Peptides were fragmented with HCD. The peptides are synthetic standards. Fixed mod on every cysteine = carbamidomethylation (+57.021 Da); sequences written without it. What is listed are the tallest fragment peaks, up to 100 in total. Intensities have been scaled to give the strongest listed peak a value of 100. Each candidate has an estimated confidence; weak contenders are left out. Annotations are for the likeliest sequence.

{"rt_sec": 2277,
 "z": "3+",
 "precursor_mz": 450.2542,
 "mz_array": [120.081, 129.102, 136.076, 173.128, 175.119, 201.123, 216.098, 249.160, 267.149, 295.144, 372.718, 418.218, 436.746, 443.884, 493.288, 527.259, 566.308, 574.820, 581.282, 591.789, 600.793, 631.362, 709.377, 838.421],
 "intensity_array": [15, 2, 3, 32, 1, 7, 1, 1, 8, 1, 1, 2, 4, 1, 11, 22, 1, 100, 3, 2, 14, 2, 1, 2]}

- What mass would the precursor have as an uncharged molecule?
  The expression (m/z − 1.00728) × 3 evaluates to 1347.741 Da.

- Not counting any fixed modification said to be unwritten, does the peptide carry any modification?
  No modifications to list.

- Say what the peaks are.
  574.82 -> y_8++, 173.13 -> a_2, 493.29 -> y_7++, 201.12 -> b_2, 436.75 -> y_6++, 136.08 -> Imm-Y, 631.36 -> y_9++, 175.12 -> y_1, 566.31 -> y_8-NH3++, 372.72 -> y_5++

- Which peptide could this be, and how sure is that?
  SIYLQWNRIR (confidence 0.99)